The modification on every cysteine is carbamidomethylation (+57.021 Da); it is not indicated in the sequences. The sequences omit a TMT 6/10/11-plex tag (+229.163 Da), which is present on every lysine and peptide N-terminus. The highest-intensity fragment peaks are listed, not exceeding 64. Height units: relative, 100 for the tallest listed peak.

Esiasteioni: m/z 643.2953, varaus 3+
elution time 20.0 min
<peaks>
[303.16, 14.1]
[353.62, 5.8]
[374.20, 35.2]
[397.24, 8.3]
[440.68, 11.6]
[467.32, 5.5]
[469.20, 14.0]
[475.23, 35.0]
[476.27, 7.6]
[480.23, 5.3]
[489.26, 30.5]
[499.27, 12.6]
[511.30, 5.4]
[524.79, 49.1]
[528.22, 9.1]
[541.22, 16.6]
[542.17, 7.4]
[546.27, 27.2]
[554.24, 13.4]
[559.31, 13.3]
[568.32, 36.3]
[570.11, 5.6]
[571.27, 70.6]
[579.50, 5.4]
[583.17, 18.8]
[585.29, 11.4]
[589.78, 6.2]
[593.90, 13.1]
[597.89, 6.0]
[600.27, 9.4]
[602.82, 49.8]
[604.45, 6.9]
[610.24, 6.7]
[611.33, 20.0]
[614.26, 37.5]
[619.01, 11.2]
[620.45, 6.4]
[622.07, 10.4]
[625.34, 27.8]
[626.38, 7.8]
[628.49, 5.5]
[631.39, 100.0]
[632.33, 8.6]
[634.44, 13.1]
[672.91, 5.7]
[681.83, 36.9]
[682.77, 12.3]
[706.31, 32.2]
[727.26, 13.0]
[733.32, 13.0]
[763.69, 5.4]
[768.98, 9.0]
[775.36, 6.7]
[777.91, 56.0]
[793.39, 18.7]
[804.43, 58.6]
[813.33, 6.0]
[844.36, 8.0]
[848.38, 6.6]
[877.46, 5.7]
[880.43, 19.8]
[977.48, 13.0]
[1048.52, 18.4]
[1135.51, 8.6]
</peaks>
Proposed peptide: LCTEDEASSCATAQR
Conf.: 99%
PTMs: only the fixed ones | Calculated mass: 1926.8614 Da | Matched intensity: 54% | From protein: Fanconi anemia core complex-associated protein 100 (FAAP100, Q0VG06) | Position in protein: 851-865
Fragment matches: 303.16 -> y2+ +QR | 374.20 -> y3+ +A | 475.23 -> y4+ +T | 546.27 -> y5+ +A | 706.31 -> y6+ +C | 353.62 -> y6++ | 793.39 -> y7+ +S | 397.24 -> y7++ | 880.43 -> y8+ +S | 440.68 -> y8++ | 541.22 -> y10++ +EA | 604.45 -> b3+ +LCT | 733.32 -> b4+ +E | 848.38 -> b5+ +D | 977.48 -> b6+ +E | 489.26 -> b6++ | 1048.52 -> b7+ +A | 524.79 -> b7++ | 1135.51 -> b8+ +S | 568.32 -> b8++ | 727.26 -> b11++ +SCA | 777.91 -> b12++ +T | 813.33 -> b13++ +A | 877.46 -> b14++ +Q | 528.22 -> y5-H2O+ | 775.36 -> y7-H2O+ | 467.32 -> y9-H2O++ | 559.31 -> b8-H2O++ | 602.82 -> b9-H2O++ | 768.98 -> b12-H2O++ | 804.43 -> b13-H2O++

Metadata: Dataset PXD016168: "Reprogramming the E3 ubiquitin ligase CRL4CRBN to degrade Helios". The sample was prepared from Homo sapiens. Experimental condition: run type: fraction series; strain: Jurkat; material: cells; health: T-cell acute lymphoblastic leukemia cell line; time: 4 hours; tmt channels: vehicle (DMSO) x3, ALV1 1 µM, ALV2 1 µM; fraction: 4. The sample was digested using trypsin. Measured on Orbitrap Fusion Lumos (CID). The fragment scans are low resolution (about ±0.5 m/z).